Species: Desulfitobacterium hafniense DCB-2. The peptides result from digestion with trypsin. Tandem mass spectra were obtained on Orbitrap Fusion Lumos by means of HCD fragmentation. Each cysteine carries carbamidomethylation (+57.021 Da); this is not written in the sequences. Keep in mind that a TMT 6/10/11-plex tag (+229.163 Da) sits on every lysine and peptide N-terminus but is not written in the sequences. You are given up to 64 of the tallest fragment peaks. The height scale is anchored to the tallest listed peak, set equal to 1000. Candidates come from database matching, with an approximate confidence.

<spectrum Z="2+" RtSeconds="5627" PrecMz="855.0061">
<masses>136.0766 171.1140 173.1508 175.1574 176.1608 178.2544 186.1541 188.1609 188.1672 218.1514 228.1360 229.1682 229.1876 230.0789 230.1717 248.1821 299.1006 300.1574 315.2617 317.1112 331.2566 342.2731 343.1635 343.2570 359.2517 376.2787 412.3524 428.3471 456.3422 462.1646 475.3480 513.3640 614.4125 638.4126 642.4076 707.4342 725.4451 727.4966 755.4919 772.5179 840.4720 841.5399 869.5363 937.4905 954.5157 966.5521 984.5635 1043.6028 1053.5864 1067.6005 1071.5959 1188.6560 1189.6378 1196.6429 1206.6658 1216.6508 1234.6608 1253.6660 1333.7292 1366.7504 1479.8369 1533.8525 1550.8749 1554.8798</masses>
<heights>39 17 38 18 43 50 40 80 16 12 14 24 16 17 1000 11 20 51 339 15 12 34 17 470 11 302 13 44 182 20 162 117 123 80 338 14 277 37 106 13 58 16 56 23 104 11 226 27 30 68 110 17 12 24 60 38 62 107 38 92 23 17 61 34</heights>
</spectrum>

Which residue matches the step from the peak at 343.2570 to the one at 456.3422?
They sit 113.0852 apart, and that matches leucine or isoleucine (L/I) (residue mass 113.0841).

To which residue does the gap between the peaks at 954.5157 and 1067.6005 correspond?
Between the peaks lies a gap of 113.0848, matching leucine or isoleucine (L/I), for which the residue mass is 113.0841.

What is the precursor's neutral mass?
Result 1707.998 Da; calc: (m/z − 1.00728) × 2.

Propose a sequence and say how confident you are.
IIGEINDSYVK
Estimated probability: 99%
Close rivals: none close

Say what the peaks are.
  230.17 whole tag
  343.26 b1
  315.26 a1
  642.41 b4
  376.28 y1
  725.45 y4
  984.56 b7
  456.34 b2
  475.35 y2
  614.41 a4
  513.36 b3
  1071.60 b8
  1253.67 y9
  755.49 b5
  954.52 y6
  1366.75 y10
  638.41 y3
  1067.60 y7
  1234.66 b9
  1206.67 a9
  840.47 y5
  869.54 b6
  300.16 internal-IGE
  428.35 a2
  136.08 Imm-Y
  1216.65 b9-H2O
  1333.73 b10
  727.50 a5
  1053.59 b8-H2O
  1043.60 a8
  1196.64 y8
  937.49 y6-NH3
  299.10 internal-NDS-H2O
  171.11 internal-IG
  343.16 internal-IND
  230.08 internal-ND
  841.54 a6
  317.11 internal-NDS
  707.43 y4-H2O
  228.14 internal-IN
  966.55 b7-H2O
  359.25 y1-NH3

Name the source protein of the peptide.
Cupin 2 conserved barrel domain protein (Dhaf_4683, B8FXS9), residues 26 to 36.